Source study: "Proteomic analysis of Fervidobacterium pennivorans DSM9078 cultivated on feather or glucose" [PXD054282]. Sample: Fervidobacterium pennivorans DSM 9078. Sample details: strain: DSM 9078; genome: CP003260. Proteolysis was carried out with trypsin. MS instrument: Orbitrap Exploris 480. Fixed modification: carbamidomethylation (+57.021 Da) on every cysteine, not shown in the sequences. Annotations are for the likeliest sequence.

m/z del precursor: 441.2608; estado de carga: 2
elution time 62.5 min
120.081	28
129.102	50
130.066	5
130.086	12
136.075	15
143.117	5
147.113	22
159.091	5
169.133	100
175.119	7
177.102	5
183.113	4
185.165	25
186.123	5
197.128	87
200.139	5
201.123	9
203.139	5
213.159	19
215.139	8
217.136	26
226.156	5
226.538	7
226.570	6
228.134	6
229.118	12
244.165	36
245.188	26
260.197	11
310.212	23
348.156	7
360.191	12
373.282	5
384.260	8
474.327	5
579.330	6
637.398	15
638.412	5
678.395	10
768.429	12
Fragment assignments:
y1-H2O	129.10
y1-NH3	130.09
immonium Y	136.08
y1	147.11
a2	217.14
y2	260.20
y3	373.28
y4	474.33
y5	637.40
y6	768.43
Best candidate: LMYTLLK (99%)
Mods: none
Formula: C42H72N8O10S
Intensity explained: 26%
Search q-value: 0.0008
Protein: Esterase/lipase (Ferpe_1643, H9UDV8)
Organism: Fervidobacterium pennivorans
Neutral mass: 880.507 Da